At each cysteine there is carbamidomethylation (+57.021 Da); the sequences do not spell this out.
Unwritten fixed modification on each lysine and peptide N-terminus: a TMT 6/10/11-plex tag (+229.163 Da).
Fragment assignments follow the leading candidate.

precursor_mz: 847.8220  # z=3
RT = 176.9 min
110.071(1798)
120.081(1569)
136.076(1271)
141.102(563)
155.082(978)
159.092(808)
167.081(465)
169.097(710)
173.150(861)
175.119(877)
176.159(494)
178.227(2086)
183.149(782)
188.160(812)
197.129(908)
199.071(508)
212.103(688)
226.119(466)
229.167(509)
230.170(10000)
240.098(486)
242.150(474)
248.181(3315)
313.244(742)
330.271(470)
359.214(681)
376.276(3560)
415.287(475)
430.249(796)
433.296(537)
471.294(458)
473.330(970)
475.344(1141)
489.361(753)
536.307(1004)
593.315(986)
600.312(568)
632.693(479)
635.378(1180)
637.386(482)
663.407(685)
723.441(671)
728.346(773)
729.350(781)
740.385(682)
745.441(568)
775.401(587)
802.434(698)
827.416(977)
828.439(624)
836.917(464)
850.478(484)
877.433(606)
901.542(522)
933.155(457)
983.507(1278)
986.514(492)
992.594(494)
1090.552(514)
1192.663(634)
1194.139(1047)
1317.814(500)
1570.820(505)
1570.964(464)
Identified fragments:
  376.276 y1+ +K
  475.344 y2+ +V
  1317.814 y8+
  723.441 y9++ +Q
  901.542 y13++
  359.214 b1+ +E
  430.249 b2+ +A
  593.315 b3+ +Y
  740.385 b4+ +F
  827.416 b5+ +S
  983.507 b7+ +VG
  242.150 internal-GIA
  120.081 F immonium
  136.076 Y immonium
  230.170 cleaved tag
Candidate peptides:
1. EAYFSVGLQGIAEKDVK 0.99
Modified residues: only the fixed ones
Formula: C108[13C]12H192N23[15N]3O33
Calculated mass: 2540.4459 Da
Explained intensity: 40%
Bond coverage: 10 of 16
Protein match: Presequence protease, mitochondrial (Pitrm1, Q8K411)
Protein positions: 386-402
Order not shown by the fragments: V6-G7, G10-D15

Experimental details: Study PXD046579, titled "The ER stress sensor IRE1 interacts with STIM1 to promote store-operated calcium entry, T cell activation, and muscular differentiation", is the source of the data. Source organism: Mus musculus. Recorded for this sample: strain: mouse embryonic fibroblasts; material: cells; medium: 25 mM glucose medium; extract: Fe-NTA phosphopeptide enrichment; mixed genotypes: IRE1 knockout and IRE1 knockout with IRE1-HA re-expression. Proteolysis was carried out with trypsin. Acquisition details: instrument Orbitrap Fusion Lumos, fragmentation HCD.